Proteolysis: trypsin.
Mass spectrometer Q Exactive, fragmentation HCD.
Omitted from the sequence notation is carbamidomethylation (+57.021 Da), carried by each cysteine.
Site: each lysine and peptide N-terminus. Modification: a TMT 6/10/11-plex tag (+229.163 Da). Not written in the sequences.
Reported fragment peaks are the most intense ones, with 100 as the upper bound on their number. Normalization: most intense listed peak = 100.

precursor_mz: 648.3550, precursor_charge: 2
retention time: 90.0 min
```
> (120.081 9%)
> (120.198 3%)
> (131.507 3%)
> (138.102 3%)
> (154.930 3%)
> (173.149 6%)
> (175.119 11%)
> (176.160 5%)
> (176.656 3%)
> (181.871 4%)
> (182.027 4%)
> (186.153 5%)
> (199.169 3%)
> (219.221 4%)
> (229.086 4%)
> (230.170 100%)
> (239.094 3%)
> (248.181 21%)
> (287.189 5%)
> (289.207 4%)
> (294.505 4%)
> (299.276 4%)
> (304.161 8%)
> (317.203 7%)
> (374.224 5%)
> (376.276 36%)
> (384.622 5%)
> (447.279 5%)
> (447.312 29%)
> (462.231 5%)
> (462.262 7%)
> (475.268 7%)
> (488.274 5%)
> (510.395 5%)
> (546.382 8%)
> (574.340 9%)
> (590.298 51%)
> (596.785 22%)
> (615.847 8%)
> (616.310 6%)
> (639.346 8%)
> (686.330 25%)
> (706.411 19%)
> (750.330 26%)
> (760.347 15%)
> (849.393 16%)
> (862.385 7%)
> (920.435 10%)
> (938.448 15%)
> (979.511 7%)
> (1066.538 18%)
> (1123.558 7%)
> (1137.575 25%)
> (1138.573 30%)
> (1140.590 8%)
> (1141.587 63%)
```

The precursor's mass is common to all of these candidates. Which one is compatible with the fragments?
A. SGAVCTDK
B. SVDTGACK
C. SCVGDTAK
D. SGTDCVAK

Answer: D, SGTDCVAK.

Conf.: very high
What each peak is:
  230.170 cleaved tag
  289.207 a1
  317.203 b1
  374.224 b2
  376.276 y1
  447.279 a3
  447.312 y2
  475.268 b3
  546.382 y3
  590.298 b4
  639.346 precursor-H2O^2
  706.411 y4
  750.330 b5
  849.393 b6
  920.435 b7
  979.511 y7